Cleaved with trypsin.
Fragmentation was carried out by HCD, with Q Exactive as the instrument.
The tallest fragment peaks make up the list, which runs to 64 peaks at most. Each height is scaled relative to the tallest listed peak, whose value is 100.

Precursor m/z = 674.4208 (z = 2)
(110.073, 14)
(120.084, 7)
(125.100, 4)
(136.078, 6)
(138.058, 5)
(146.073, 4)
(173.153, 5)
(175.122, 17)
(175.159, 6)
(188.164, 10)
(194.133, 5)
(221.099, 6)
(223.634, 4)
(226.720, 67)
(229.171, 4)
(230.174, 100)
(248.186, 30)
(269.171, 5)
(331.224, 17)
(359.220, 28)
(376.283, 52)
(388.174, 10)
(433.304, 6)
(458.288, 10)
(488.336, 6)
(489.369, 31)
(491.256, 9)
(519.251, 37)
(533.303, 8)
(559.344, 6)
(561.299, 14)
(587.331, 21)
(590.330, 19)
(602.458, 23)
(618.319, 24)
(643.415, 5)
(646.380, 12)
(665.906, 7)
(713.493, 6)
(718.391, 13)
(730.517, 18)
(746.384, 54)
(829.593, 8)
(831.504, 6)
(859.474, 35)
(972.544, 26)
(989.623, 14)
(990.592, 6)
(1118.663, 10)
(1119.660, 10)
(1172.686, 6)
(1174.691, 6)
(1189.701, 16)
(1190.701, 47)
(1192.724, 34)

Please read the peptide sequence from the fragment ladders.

The precursor, m/z 674.4208 with charge state 2+, has neutral mass 1346.827 Da.

y series | from C-terminus | start H2O + H+ (19.018):
y1 376.283: +357.265 = K(+229.16)
y2 489.369: +113.086 = L/I
y3 602.458: +113.089 = L/I
y4 730.517: +128.059 = Q
y5 829.593: +99.076 = V
y6 989.623: +160.030 = C(+57.02)
From the final y ion to the full peptide (MH+): 358.21 = E with the terminal +229.16

b series | from N-terminus | start H+ (1.007):
b1 359.220: +358.213 = E with the terminal +229.16
b2 519.251: +160.031 = C(+57.02)
b3 618.319: +99.068 = V
b4 746.384: +128.065 = Q
b5 859.474: +113.090 = L/I
b6 972.544: +113.070 = L/I
Interval from the last b ion to the full peptide (MH+ less H2O): 357.28 = K(+229.16)

This spectrum was matched to (tmt)-EC(cam)VQLIK(tmt), which has a computed mass of 1346.800 Da. The masses do not tell L from I, so that choice is not read from the ladders.

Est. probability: 0.99
Peaks accounted for:
| m/z | ion |
|---|---|
| 376.283 | y1 +K(tmt) |
| 489.369 | y2 +I |
| 602.458 | y3 +L |
| 730.517 | y4 +Q |
| 829.593 | y5 +V |
| 989.623 | y6 +C(cam) |
| 359.220 | b1 +(tmt)-E |
| 519.251 | b2 +C(cam) |
| 618.319 | b3 +V |
| 746.384 | b4 +Q |
| 859.474 | b5 +L |
| 972.544 | b6 +I |
| 713.493 | y4-NH3 |
| 331.224 | a1 |
| 491.256 | a2 |
| 590.330 | a3 |
| 718.391 | a4 |
| 665.906 | precursor-NH3^2 |
| 388.174 | C(cam)VQ internal |
| 230.174 | cleaved tag |